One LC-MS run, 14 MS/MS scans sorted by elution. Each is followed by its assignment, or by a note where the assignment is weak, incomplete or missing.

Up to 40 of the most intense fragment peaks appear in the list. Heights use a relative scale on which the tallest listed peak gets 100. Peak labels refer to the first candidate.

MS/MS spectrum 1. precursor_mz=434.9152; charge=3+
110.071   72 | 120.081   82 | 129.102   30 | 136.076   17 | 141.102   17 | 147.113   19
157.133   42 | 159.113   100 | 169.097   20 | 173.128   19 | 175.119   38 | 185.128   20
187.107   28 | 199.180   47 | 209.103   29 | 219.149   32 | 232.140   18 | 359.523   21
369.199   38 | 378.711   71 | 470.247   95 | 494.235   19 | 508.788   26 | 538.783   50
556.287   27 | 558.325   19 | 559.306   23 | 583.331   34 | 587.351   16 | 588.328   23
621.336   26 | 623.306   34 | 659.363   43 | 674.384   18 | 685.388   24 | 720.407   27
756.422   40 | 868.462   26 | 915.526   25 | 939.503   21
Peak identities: y1 +R = 175.119, y2 +G = 232.140, y3 +H = 369.199, y4 +T = 470.247, y5 +L = 583.331, y8 +GEV = 868.462, y9 +A = 939.503, y10^2 +H = 538.783, y10^3 = 359.523, b6 = 621.336, b7 +V = 720.407, a2 = 199.180, imm H = 110.071
Best match: IIHAGEVLTHGR
Est. probability: 0.99
PTMs: none
Termini: one end was not made by the enzyme

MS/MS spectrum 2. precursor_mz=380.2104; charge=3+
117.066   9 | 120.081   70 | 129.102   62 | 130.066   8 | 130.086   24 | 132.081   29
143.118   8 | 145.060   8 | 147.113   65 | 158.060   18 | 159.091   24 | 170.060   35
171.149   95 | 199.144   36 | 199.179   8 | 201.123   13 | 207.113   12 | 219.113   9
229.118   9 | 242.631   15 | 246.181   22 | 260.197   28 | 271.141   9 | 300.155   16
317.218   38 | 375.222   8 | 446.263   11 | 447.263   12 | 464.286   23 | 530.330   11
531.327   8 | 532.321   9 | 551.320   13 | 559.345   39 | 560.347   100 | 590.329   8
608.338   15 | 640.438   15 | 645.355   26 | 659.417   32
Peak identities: y1 +K = 147.113, y2 +V = 246.181, y3 +A = 317.218, y4 +F = 464.286, y5 +S = 551.320, y6 +G = 608.338, y1-18 = 129.102, y1-17 = 130.086, y4-17 = 447.263, y6-18 = 590.329, imm F = 120.081, imm W = 159.091
Best match: WKDVGSFAVK selected as M+2
Est. probability: 0.99
PTMs: none

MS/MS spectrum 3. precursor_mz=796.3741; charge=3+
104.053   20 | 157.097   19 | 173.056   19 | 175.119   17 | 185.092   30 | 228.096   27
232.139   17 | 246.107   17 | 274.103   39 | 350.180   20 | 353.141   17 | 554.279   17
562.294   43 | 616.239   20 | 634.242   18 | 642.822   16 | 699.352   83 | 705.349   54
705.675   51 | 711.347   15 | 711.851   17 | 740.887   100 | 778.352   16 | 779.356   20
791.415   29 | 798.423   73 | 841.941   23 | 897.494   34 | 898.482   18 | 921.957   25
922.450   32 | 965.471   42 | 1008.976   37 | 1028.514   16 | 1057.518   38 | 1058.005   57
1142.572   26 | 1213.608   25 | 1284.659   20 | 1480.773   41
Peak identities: y1 +R = 175.119, y2 +G = 232.139, y5 +TQT = 562.294, y6 +H = 699.352, y6^2 = 350.180, y7 +V = 798.423, y8 +V = 897.494, y9 +M = 1028.514, y10 +N = 1142.572, y11 +A = 1213.608, y12 +A = 1284.659, y12^2 = 642.822, y14 +PV = 1480.773, y14^2 = 740.887, y15^2 +T = 791.415, y16^2 +T = 841.941, y17^2 +C[Carbamidomethyl] = 921.957, y18^2 +S = 965.471, y19^2 +S = 1008.976, y20^2 +P = 1057.518, b2 +N[Deamidated]G = 173.056, b3 +T = 274.103, b4-18 = 353.141, a3 = 246.107, int PS-28 = 157.097, int PS = 185.092, imm M = 104.053, y17^2 M+1 = 922.450
Best match: N[Deamidated]GTPSSC[Carbamidomethyl]TTPVAANMVVHTQTGR
Est. probability: 0.95
PTMs: deamidation on N1 and carbamidomethylation on C7

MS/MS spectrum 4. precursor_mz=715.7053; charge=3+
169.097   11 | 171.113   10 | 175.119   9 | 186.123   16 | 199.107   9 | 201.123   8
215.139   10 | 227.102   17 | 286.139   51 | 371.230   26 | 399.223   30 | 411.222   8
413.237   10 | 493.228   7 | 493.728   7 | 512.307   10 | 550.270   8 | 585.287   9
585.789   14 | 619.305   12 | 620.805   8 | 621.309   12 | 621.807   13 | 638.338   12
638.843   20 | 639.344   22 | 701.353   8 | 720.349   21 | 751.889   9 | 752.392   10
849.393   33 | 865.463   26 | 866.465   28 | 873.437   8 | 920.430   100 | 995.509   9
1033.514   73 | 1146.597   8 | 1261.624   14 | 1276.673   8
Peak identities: y1 +R = 175.119, y7 = 701.353, y9 +TA = 873.437, a2 = 215.139
Best match: ELGNSDAFKPLVTAETAPGAR selected as M+1
Est. probability: 0.45
Could also be: LGEVIEKDMIAISVSEQQR, 0.05
Different peptides fit this precursor.

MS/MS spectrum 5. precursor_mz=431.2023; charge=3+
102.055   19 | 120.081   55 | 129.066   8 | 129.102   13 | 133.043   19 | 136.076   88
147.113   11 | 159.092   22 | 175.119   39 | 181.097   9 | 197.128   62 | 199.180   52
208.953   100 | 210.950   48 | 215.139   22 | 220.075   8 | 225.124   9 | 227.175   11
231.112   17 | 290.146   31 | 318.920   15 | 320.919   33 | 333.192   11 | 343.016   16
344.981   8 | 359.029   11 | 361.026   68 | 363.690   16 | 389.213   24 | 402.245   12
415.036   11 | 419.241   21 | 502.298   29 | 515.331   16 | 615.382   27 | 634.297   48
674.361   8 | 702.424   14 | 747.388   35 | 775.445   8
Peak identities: none
Best match: not identified

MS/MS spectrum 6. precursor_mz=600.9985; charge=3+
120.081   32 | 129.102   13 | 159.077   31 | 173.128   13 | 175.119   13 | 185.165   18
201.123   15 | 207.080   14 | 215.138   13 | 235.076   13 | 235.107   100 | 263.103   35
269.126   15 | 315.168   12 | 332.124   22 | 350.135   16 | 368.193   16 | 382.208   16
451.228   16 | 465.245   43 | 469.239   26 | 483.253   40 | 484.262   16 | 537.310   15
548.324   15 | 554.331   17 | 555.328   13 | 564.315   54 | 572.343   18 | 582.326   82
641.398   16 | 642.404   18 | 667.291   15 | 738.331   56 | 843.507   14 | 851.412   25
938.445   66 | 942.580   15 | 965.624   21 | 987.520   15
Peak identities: y1 +R = 175.119, y7 = 843.507, y8 +V = 942.580, b2 +TG = 159.077
Best match: TGADTAAATVVGK[Carbamidomethyl]LLAER
Est. probability: 0.35

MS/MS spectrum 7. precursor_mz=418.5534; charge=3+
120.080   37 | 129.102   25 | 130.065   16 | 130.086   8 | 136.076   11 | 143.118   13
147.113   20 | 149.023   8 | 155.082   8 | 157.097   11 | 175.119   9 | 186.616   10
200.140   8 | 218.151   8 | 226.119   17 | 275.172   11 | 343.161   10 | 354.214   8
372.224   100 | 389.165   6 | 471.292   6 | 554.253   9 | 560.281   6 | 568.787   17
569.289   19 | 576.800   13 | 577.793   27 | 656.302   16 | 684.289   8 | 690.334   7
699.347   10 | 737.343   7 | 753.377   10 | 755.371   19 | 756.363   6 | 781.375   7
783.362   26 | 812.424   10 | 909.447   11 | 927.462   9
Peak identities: none
Best match: no confident match

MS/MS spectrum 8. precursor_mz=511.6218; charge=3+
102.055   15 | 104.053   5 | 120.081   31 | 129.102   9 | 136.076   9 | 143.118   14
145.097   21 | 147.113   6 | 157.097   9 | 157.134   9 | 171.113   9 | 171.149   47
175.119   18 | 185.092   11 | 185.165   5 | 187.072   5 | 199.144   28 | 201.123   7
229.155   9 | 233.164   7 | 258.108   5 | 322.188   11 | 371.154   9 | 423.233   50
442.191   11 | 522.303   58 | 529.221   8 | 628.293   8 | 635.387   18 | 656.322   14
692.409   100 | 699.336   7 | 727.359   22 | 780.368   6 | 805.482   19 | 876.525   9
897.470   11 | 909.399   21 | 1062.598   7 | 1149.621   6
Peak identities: y1 +R = 175.119, y2 +F = 322.188, y3 +T = 423.233, y4 +V = 522.303, y5 +L = 635.387, y6 +G = 692.409, y7 +L = 805.482, y8 +A = 876.525, y10 +GE = 1062.598, y11 +S = 1149.621, b2 +VV = 199.144, b7 = 656.322, b8 +A = 727.359, b10 +LG = 897.470, a2 = 171.149, int LG-28 = 143.118, int SP-28 = 157.097, int LG = 171.113, int SP = 185.092, int GE = 187.072, int VT = 201.123, int GEA = 258.108, int PSGE = 371.154, int PSGEA = 442.191, imm E = 102.055, imm F = 120.081
Best match: VVSPSGEALGLVTFR selected as M+1
Est. probability: 0.99
PTMs: none

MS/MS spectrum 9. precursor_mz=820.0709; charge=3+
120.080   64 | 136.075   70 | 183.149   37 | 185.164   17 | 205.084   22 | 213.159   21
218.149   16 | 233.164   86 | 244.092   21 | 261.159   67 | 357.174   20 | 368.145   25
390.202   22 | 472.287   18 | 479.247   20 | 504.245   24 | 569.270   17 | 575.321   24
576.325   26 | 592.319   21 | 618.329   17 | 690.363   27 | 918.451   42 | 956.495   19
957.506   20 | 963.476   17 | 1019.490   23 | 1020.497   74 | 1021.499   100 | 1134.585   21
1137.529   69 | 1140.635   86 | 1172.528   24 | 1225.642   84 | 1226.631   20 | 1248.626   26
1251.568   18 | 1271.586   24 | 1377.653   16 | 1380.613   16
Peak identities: y4 = 472.287, y6 +SM = 690.363, y8 +PM = 918.451, b2 +LV = 213.159, a2 = 185.164
Best match: LVAAEWQAQGEEINPMSMPVTR selected as M+1
Est. probability: 0.60

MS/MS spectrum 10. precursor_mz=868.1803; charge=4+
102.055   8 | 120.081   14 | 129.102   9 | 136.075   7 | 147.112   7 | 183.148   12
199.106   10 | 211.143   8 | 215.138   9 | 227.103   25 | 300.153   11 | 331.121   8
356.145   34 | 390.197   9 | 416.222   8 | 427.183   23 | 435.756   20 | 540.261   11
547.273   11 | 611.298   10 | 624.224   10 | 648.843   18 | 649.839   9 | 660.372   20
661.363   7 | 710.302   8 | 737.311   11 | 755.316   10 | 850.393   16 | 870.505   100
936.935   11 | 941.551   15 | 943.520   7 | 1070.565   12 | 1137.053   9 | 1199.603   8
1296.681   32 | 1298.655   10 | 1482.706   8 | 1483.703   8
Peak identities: y5 = 547.273, y6 +L = 660.372, y8 +PI = 870.505, y8^2 = 435.756, y9 +A = 941.551, y10 +E = 1070.565, y11 +E = 1199.603, y12 +P = 1296.681, y12^2 = 648.843, y22^2 = 1137.053, b3 +TDN = 331.121, b14 = 1482.706, b18^2 = 936.935, int PI-28 = 183.148, int PE-28 = 199.106, int PI = 211.143, int PE = 227.103, int AID = 300.153, int PEE = 356.145, int APEE = 427.183, imm E = 102.055, imm F = 120.081, b14 M+1 = 1483.703
Best match: TDNFGVLVHDPETGFTAAIDAPEEAPILEAATR selected as M+2
Est. probability: 0.90
PTMs: none

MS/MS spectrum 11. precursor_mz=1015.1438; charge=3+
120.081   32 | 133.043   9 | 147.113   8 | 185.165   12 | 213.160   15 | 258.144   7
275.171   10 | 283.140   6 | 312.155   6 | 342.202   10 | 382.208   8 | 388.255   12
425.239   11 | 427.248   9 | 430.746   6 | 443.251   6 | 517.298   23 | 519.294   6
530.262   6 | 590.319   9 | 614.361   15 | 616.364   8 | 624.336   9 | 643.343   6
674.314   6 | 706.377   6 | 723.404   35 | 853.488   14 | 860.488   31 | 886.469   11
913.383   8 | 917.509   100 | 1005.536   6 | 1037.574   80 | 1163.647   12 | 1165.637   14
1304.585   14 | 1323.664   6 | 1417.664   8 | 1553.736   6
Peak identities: y1 +K = 147.113, y2 +Q = 275.171, y3 +I = 388.255, y4 +E = 517.298, y5 +V = 616.364, y7 +PF = 860.488, y7^2 = 430.746, y8 +G = 917.509, y10 +FV = 1163.647, y11 +C[Carbamidomethyl] = 1323.664, y13 +DD = 1553.736, b2 +IV = 213.160, b3 +E = 342.202, b6 +PAN = 624.336, b7 +V = 723.404, b8 +Y = 886.469, b11 +EC[Carbamidomethyl]E = 1304.585, b12 +L = 1417.664, y2-17 = 258.144, b7-17 = 706.377, a2 = 185.165, int PAN = 283.140, int PANV = 382.208, int PANVYE = 674.314, imm F = 120.081, imm C(cam) = 133.043
Best match: IVEPANVYEC[Carbamidomethyl]ELADDC[Carbamidomethyl]FVGPFVEIQK selected as M+2
Est. probability: 0.99
PTMs: carbamidomethylation on C10 and carbamidomethylation on C16

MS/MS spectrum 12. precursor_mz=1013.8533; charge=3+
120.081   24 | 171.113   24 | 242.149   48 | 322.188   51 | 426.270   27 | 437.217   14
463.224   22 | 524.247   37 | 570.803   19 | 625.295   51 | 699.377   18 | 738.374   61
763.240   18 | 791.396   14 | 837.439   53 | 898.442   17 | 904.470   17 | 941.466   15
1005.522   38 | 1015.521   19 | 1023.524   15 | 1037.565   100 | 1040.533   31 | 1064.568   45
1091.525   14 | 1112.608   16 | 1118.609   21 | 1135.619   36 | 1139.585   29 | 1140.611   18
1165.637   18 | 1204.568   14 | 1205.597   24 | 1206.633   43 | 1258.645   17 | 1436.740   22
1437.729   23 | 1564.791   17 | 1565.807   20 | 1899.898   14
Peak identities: y2 +FR = 322.188, y3 +D = 437.217, y4 +S = 524.247, y5 +T = 625.295, y6 +L = 738.374, y7 +V = 837.439, y9 +NL = 1064.568, y10 +A = 1135.619, y11 +A = 1206.633, y13 +TE = 1436.740, y15 +GA = 1564.791, b2 +VA = 171.113, b3 +A = 242.149, b5 +LA = 426.270, b8 +GTD = 699.377, b11 +AGN = 941.466, b12 +V = 1040.533, b13 +V = 1139.585, b12-17 = 1023.524, imm F = 120.081, y15 M+1 = 1565.807
Best match: VAALAGTDAGNVVFTSGATEAANLVLTSDFR selected as M+1
Est. probability: 0.99
PTMs: none

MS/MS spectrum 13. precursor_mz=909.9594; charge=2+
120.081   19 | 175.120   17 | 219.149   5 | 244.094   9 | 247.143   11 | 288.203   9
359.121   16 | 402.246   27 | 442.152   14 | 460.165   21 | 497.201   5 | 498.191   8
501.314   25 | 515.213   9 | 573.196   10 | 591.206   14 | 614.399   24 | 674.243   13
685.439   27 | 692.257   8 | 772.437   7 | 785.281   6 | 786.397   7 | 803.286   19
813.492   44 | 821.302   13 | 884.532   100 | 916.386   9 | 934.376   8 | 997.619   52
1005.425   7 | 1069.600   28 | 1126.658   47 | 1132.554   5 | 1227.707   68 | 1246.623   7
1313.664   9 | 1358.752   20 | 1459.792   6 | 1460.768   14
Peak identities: y1 +R = 175.120, y2 +L = 288.203, y3 +N = 402.246, y4 +V = 501.314, y5 +L = 614.399, y6 +A = 685.439, y7 +Q = 813.492, y8 +A = 884.532, y9 +I = 997.619, y10 +E = 1126.658, y11 +T = 1227.707, y12 +M = 1358.752, y13 +T = 1459.792, b3 +AGD = 244.094, b4 +D = 359.121, b5 +T = 460.165, b6 +M = 591.206, b7 +T = 692.257, b8 +E = 821.302, b9 +I = 934.376, b10 +A = 1005.425, b5-18 = 442.152, b6-18 = 573.196, b7-18 = 674.243, b8-18 = 803.286, b9-18 = 916.386
Best match: AGDDTMTEIAQALVNLR selected as M+1
Est. probability: 0.99
PTMs: none

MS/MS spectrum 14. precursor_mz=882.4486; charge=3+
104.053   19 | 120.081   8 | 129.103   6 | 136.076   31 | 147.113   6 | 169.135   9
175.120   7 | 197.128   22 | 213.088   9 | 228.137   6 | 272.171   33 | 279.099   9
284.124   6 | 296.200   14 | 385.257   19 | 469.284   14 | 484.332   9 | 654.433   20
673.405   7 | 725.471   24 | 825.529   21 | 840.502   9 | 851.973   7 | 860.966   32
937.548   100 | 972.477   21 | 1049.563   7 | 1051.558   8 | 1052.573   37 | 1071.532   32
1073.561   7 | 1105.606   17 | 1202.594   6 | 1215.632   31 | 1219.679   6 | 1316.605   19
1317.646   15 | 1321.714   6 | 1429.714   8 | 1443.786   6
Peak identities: y1 +R = 175.120, y2 +P = 272.171, y3 +I = 385.257, y4 +V = 484.332, y6 +GL = 654.433, y7 +A = 725.471, y8 +D = 840.502, y9 +P = 937.548, y9^2 = 469.284, y10 +D = 1052.573, y11 +Y = 1215.632, b8 = 972.477, b9 +V = 1071.532, b10 +M = 1202.594, b12 +GG = 1316.605, b13 +L = 1429.714, int DP = 213.088, int QV = 228.137, int YD = 279.099, int PDA = 284.124, imm M = 104.053, imm F = 120.081, imm Y = 136.076
Best match: FPLIEEDQVMGGLYDPDAGLVIPR selected as M+1
Est. probability: 0.99
PTMs: none

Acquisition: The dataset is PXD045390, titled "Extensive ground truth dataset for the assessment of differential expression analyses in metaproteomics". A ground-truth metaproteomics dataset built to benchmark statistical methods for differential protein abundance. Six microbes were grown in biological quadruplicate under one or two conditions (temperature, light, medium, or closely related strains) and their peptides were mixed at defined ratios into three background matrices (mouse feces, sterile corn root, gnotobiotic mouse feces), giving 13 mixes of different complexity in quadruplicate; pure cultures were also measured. The proteins underwent trypsin digestion. Data were collected with HCD fragmentation on Orbitrap Exploris 480.